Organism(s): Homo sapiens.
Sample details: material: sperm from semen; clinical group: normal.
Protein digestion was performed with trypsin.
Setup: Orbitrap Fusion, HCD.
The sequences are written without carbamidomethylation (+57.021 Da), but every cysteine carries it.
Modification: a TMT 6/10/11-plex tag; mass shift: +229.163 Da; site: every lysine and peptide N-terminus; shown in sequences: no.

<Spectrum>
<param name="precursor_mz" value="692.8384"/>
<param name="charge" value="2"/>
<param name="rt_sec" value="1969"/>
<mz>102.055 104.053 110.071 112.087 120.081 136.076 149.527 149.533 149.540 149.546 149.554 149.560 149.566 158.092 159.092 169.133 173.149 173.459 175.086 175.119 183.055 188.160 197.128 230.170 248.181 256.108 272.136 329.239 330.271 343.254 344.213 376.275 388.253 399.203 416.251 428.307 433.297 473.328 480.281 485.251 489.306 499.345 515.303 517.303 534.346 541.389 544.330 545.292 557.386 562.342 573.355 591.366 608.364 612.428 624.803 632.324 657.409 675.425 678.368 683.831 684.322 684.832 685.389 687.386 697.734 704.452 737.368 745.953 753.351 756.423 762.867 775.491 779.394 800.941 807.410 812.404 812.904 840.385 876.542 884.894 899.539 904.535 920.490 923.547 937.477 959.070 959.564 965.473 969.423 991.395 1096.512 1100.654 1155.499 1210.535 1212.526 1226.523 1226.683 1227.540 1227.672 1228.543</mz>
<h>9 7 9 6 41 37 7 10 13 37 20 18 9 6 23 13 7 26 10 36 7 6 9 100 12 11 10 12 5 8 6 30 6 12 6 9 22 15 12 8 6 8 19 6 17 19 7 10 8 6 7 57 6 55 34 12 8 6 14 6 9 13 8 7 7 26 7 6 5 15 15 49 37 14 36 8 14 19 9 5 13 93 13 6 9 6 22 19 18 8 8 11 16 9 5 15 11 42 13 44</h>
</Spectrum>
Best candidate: WESFWMNR
P(correct): 99%
Calculated monoisotopic mass: 1383.6597 Da | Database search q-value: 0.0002 | Species: Homo sapiens | Stretches of unproven order: none
Peak identities: 230.17 [whole tag] | 120.08 [Imm-F] | 779.39 [b4] | 175.12 [y1] | 159.09 [Imm-W] | 840.39 [y6] | 965.47 [b5] | 969.42 [y7] | 632.32 [b3] | 545.29 [b2] | 272.14 [y2-NH3] | 102.06 [Imm-E] | 937.48 [a5] | 684.32 [p-NH3++] | 1096.51 [b6] | 104.05 [Imm-M] | 683.83 [p-H2O++] | 388.25 [a1] | 158.09 [y1-NH3] | 416.25 [b1] | 517.30 [a2] | 112.09 [Imm-R-NH3] | 753.35 [y5]